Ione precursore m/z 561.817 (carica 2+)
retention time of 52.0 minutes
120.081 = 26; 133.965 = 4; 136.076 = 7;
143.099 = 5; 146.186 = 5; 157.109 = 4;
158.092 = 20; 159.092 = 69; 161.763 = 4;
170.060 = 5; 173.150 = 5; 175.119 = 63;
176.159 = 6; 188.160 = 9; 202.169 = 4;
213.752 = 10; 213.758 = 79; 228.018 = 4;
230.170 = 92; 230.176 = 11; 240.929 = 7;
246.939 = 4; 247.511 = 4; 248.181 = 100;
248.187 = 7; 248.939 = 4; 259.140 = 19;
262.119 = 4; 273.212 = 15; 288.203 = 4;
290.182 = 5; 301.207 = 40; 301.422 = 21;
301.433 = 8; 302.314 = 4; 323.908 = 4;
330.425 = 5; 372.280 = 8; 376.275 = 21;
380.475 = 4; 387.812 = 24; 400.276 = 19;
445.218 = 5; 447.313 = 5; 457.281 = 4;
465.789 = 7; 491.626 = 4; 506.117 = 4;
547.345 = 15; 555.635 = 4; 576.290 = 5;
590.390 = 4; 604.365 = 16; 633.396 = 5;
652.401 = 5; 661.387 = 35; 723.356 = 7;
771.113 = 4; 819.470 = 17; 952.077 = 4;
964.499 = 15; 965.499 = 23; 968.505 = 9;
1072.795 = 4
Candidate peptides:
1) (+229.16)-AVFGGWTR	99%
Modified residues: a TMT 6/10/11-plex tag on the N-terminus
Monoisotopic mass: 1121.6185 Da
Intensity explained: 48%
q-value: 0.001
From protein: Patatin-like phospholipase domain-containing protein 6 (Pnpla6, Q3TRM4)
Location: 1232-1239
Protein's organism: Mus musculus
Observed mass: 1121.619 Da
Order taken from the database: W6-T7
Matched peaks: 120.081 imm F, 157.109 y_1-H2O+, 158.092 y_1-NH3+, 159.092 imm W, 175.119 y_1+, 230.170 intact tag, 259.140 y_2-NH3+, 262.119 int FGG, 273.212 a_1+, 301.207 b_1+, 372.280 a_2+, 400.276 b_2+, 445.218 y_3-NH3+, 547.345 b_3+, 576.290 y_5+, 604.365 b_4+, 633.396 a_5+, 661.387 b_5+, 723.356 y_6+

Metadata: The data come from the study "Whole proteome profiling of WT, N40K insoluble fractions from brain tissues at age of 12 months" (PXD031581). Organism(s): Mus musculus. Experimental condition: run type: fraction series; material: hippocampus; time: 12 months of age; extract: RIPA-insoluble fraction (8 M urea, 2% SDS); tmt mix: wild type and N40K transgenic; fraction: 30. Digestion protease: trypsin. Fragmentation by HCD; spectra measured on Q Exactive HF.